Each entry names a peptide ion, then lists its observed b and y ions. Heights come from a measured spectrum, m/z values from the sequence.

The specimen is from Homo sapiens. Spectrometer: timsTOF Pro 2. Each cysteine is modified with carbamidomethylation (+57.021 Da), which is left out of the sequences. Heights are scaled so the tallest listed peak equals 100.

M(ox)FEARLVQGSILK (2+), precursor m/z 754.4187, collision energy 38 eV
BEGIN PEAKS
260.197 95 = y(2)
295.111 85 = b(2)
373.281 65 = y(3)
517.334 36 = y(5)
645.393 61 = y(6)
651.292 100 = b(5)
744.461 41 = y(7)
764.376 84 = b(6)
857.545 22 = y(8)
863.444 78 = b(7)
991.503 72 = b(8)
1013.647 45 = y(9)
1048.524 89 = b(9)
1135.556 95 = b(10)
1248.641 19 = b(11)
1360.795 43 = y(12)
1361.725 35 = b(12)
END PEAKS

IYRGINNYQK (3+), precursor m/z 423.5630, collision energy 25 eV
BEGIN PEAKS
416.227 57 = b(7)(2+)
418.717 100 = y(7)(2+)
433.256 17 = b(3)
438.235 40 = y(3)
490.277 52 = b(4)
552.278 65 = y(4)
578.299 47 = y(9)(2+)
603.361 51 = b(5)
666.321 17 = y(5)
717.404 27 = b(6)
831.447 57 = b(7)
836.426 27 = y(7)
END PEAKS

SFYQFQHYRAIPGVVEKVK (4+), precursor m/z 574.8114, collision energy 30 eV
BEGIN PEAKS
235.108 49 = b(2)
246.181 18 = y(2)
301.697 60 = y(5)(2+)
374.276 50 = y(3)
379.742 93 = y(7)(2+)
398.171 32 = b(3)
428.269 56 = y(8)(2+)
503.319 55 = y(4)
520.329 41 = y(10)(2+)
526.230 51 = b(4)
598.380 33 = y(11)(2+)
602.387 54 = y(5)
629.294 55 = b(9)(2+)
664.812 49 = b(10)(2+)
673.298 26 = b(5)
679.911 46 = y(12)(2+)
701.456 70 = y(6)
721.354 48 = b(11)(2+)
748.441 41 = y(13)(2+)
758.477 29 = y(7)
769.881 37 = b(12)(2+)
798.391 42 = b(13)(2+)
812.470 41 = y(14)(2+)
847.926 56 = b(14)(2+)
855.530 100 = y(8)
886.004 39 = y(15)(2+)
897.460 9 = b(15)(2+)
938.416 33 = b(7)
950.034 38 = y(16)(2+)
961.981 9 = b(16)(2+)
968.614 41 = y(9)
1031.565 37 = y(17)(2+)
1039.651 29 = y(10)
1075.563 33 = b(18)(2+)
1101.479 16 = b(8)
1328.617 26 = b(10)
1441.701 21 = b(11)
END PEAKS

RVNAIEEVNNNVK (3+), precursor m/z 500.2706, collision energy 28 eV
BEGIN PEAKS
344.193 57 = y(6)(2+)
370.220 79 = b(3)
441.257 73 = b(4)
473.235 48 = y(8)(2+)
554.341 34 = b(5)
588.310 90 = y(5)
683.383 100 = b(6)
687.378 27 = y(6)
812.426 33 = b(7)
816.421 95 = y(7)
911.495 42 = b(8)
945.464 13 = y(8)
END PEAKS